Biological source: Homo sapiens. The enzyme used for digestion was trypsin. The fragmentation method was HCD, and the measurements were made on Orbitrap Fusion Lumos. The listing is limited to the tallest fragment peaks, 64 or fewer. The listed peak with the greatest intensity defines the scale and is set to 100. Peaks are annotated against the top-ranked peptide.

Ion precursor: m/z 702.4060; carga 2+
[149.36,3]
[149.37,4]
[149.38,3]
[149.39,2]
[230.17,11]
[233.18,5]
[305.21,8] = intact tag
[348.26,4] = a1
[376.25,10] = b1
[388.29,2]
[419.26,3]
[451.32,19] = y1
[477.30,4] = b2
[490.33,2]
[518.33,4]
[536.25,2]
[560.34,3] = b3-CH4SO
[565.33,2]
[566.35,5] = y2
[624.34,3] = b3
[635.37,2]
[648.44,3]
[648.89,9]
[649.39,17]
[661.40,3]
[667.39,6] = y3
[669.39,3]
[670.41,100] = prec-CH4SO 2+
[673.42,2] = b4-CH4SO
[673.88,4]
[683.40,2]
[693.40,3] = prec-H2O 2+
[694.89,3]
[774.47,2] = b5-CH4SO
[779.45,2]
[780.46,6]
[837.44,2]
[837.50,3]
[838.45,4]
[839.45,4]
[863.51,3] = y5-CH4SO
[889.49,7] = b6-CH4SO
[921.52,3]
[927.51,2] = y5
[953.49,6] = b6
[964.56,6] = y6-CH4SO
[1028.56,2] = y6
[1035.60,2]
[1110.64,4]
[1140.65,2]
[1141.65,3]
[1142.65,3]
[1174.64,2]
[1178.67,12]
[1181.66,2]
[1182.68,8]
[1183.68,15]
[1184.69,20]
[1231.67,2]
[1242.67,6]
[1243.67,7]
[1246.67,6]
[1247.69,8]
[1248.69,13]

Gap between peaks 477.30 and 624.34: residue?
Gap 147.04: methionine (M) with oxidation, residue mass 147.04.

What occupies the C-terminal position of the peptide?
K, lysine.

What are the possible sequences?
(tmtpro)-ATM(ox)LTDK(tmtpro) (99%)

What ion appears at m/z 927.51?
Peak m/z 927.51 -> y5: the last 5 residues (MLTDK), charge 1+.

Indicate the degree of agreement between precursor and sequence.
theoretical_mz=702.4066; error=-0.9 ppm.

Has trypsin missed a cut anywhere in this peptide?
No site was missed.

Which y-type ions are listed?
y1, y2, y3, y5 and y6.